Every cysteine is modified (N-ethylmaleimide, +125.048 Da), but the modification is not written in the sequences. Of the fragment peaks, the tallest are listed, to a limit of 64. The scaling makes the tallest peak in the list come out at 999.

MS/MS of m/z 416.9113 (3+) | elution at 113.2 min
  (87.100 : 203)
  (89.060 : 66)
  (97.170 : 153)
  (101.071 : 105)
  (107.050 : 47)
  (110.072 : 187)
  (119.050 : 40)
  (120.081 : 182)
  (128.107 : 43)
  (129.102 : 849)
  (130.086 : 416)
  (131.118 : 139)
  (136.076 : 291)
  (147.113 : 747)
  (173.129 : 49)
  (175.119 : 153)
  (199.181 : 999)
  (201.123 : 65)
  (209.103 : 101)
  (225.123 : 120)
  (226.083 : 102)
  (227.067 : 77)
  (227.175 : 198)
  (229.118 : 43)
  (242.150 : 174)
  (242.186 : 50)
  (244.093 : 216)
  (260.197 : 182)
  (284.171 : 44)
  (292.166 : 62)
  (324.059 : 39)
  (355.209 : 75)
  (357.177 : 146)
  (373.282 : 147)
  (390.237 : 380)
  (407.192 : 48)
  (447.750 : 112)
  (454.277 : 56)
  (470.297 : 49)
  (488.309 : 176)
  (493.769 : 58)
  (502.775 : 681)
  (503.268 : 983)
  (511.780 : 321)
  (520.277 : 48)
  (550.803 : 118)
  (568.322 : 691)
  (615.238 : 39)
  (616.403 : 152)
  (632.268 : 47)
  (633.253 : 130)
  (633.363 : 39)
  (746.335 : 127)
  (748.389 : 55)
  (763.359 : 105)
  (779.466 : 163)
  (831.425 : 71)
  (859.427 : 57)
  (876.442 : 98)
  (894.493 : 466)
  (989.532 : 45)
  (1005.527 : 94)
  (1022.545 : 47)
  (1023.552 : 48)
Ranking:
- IIQDYKDILK, probability 99%
Mass error: -0.4 ppm; Intensity explained: 78%; Backbone bonds with an ion: 9 of 9; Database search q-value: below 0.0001; Protein match: histone acetyltransferase (nej, M9MS40); Taxon: Drosophila melanogaster; Stretches of unproven order: none
Assignments:
y1 +K	147.113
y2 +L	260.197
y3 +I	373.282
y4 +D	488.309
y5 +K	616.403
y6 +Y	779.466
y6(2+)	390.237
y7 +D	894.493
y7(2+)	447.750
y8 +Q	1022.545
y8(2+)	511.780
y9(2+) +I	568.322
b2 +II	227.175
b7	876.442
b8 +I	989.532
y1-H2O	129.102
y1-NH3	130.086
y2-H2O	242.186
y4-H2O	470.297
y8-NH3	1005.527
y8-H2O(2+)	502.775
y8-NH3(2+)	503.268
b7-NH3	859.427
a2	199.181
int DI-CO	201.123
int DI	229.118
int IQ	242.150
int QD	244.093
int YK	292.166
int IQD	357.177
int DYK	407.192
int YKDI	520.277
imm Q	101.071
imm Y	136.076
y8 iso1	1023.552

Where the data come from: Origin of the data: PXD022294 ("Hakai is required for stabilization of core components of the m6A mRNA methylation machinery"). Sample from Drosophila melanogaster. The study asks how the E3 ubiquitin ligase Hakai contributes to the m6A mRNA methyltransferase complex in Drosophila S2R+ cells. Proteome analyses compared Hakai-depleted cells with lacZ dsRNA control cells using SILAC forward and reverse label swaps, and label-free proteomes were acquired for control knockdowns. Sample conditions: strain: S2R+; material: cells; genotype: control knockdown (lacZ dsRNA). Digestion protease: trypsin. Spectra were recorded on Q Exactive Plus using HCD fragmentation.